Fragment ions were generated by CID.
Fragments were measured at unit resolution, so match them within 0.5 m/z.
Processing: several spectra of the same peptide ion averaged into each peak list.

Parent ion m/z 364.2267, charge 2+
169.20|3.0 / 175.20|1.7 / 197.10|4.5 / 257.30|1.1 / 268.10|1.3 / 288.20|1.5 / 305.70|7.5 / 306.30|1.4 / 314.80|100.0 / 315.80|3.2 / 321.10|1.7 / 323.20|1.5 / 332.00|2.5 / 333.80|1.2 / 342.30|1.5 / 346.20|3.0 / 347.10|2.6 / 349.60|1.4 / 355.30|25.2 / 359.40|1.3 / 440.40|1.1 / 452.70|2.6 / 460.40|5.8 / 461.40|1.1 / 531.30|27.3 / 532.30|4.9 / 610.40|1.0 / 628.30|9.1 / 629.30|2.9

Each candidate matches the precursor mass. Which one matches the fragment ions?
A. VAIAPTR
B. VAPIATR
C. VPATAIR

Which one? C, VPATAIR.

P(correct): 99%
Peak labels:
- a2, 169.20
- b2, 197.10
- y6-H2O^2, 305.70
- y6^2, 314.80
- precursor-H2O^2, 355.30
- y4, 460.40
- y4 isotope, 461.40
- y5, 531.30
- y5 isotope, 532.30
- y6, 628.30
- y6 isotope, 629.30